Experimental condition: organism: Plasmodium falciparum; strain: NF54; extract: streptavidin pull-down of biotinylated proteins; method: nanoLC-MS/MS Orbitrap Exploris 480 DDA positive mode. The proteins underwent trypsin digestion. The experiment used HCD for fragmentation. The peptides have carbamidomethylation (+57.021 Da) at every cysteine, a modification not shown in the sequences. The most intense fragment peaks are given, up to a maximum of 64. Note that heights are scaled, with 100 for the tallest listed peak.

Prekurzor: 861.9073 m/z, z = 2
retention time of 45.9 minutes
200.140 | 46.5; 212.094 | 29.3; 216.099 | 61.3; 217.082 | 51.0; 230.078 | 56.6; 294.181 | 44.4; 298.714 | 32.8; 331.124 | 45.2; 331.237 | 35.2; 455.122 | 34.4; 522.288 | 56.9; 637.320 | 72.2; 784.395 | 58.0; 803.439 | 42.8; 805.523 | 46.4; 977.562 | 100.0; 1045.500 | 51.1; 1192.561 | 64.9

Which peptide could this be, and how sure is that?
TNDSLFNFFN(deam)DIFK
Match probability: 98%

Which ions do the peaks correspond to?
- 216.099: b2
- 230.078: internal-ND
- 294.181: y2
- 331.124: b3
- 522.288: y4
- 637.320: y5
- 784.395: y6
- 1045.500: y8
- 1192.561: y9

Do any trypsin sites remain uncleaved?
None present.

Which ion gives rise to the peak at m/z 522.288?
m/z 522.288 is labelled y4, which refers to the last 4 residues (DIFK), charge 1+.

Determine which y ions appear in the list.
y2, y4, y5, y6, y8 and y9.